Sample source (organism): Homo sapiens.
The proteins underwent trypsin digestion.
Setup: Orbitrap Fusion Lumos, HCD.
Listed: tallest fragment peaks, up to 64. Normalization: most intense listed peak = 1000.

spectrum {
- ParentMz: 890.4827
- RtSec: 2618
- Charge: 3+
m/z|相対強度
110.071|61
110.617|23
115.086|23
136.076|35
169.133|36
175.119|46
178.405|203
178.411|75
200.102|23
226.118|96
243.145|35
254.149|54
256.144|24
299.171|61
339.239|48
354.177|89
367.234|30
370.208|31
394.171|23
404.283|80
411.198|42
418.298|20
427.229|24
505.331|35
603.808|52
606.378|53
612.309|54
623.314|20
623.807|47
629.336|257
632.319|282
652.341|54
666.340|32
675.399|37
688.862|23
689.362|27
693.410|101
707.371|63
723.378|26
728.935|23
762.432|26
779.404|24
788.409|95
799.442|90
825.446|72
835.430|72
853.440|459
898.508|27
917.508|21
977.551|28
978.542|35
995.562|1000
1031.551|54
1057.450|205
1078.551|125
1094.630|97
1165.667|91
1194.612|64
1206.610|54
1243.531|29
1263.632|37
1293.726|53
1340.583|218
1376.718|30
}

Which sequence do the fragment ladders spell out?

The precursor appears at m/z 890.4827 with charge 3+; its neutral mass is 2668.426 Da.

Reading the y ions from the C-terminus, with water plus a proton (19.018) as the start:
y1 175.119: +156.101 = R
y ion 629.336: +454.217 = unidentified residues
y ion 799.442: +170.106 = a gap (could be A + V, or G + L/I, in either order)
y ion 898.508: +99.066 = V
y ion 995.562: +97.054 = P
y ion 1094.630: +99.068 = V
y ion 1165.667: +71.037 = A
y ion 1293.726: +128.059 = Q
From: last y ion; to: whole peptide (MH+); difference: 1375.71 = unidentified residues

We read the b series from the N-terminus, starting from a proton (1.007):
b1 404.283: +403.276 = V with the terminal +304.21
b2 505.331: +101.048 = T
b3 606.378: +101.047 = T
b4 693.410: +87.032 = S
b5 853.440: +160.030 = C(+57.02)
b7 1078.551: +225.111 = a gap (could be P + Q, in either order)
b8 1206.610: +128.059 = Q
b9 1263.632: +57.022 = G
b10 1376.718: +113.086 = L/I

The steps fix [+304.2071]-VTTSC[+57.0215][gap 225.111]QGLQAVPV[gap 170.106][gap 454.217]R, where a mass stands for residues that they leave open. Each L may be isoleucine.

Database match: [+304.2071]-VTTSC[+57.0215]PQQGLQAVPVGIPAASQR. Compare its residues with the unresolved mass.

The gap of 225.111 is PQ, calculated 225.111.
The gap of 170.106 is GI, calculated 170.106.
The gap of 454.217 is PAASQ, calculated 454.218.
The whole peptide comes to 2668.429 Da, against 2668.426 measured.

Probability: 0.99
Marked peaks:
y1	175.119
QA internal	200.102
PQ internal	226.118
PVG internal	254.149
QGL internal	299.171
PQQ internal	354.177
AVPV internal	367.234
GLQA internal	370.208
b1	404.283
PQQG internal	411.198
QQGL internal	427.229
b2	505.331
b3	606.378
y6-NH3	612.309
y6	629.336
PQQGLQ internal	652.341
b4-H2O	675.399
b4	693.410
y8	799.442
a5	825.446
b5-H2O	835.430
b5	853.440
y9	898.508
y10-H2O	977.551
y10-NH3	978.542
y10	995.562
b7	1078.551
y11	1094.630
y12	1165.667
b8	1206.610
b9	1263.632
y13	1293.726
b10	1376.718